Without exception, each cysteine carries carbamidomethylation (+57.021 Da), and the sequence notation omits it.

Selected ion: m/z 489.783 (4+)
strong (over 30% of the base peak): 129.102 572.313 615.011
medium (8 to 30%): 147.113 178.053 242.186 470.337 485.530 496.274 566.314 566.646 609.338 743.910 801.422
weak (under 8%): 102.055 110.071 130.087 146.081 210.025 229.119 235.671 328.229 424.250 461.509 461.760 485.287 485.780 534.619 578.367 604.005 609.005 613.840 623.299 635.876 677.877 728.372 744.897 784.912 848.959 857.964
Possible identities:
- IKLDSEDKDKEGKPLLK	99%
Molecular formula: C86H150N22O29
Theoretical neutral mass: 1955.0939 Da
Bonds covered: 10 of 16
Protein: Elongation factor 2 (EEF2, P13639)
Residues: 321-337
Taxon: Homo sapiens
Neutral mass: 1955.103 Da
Order taken from the database: S5-E6, K8-E11, G12-K13, P14-L15
Peak annotations:
mz,ion
102.055,Imm-E
129.102,y1-H2O
130.087,y1-NH3
147.113,y1
229.119,internal LD
235.671,y4++
242.186,b2
328.229,y6++
424.250,y11+++
461.509,y16++++
461.760,y16++++ isotope
470.337,y4
485.530,precursor-NH3++++
485.780,precursor-NH3++++ isotope
496.274,y13+++
534.619,y14+++
566.314,b15+++
566.646,b15+++ isotope
572.313,y15+++
578.367,y10++
604.005,b16+++
615.011,y16+++
635.876,y11++
743.910,y13++
801.422,y14++
848.959,b15++
857.964,y15++

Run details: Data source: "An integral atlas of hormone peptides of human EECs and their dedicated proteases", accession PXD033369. Sample from Homo sapiens. Sample conditions: genotype: wild type. Note that the peptides were measured with no protease digestion. Instrument = Orbitrap Exploris 480.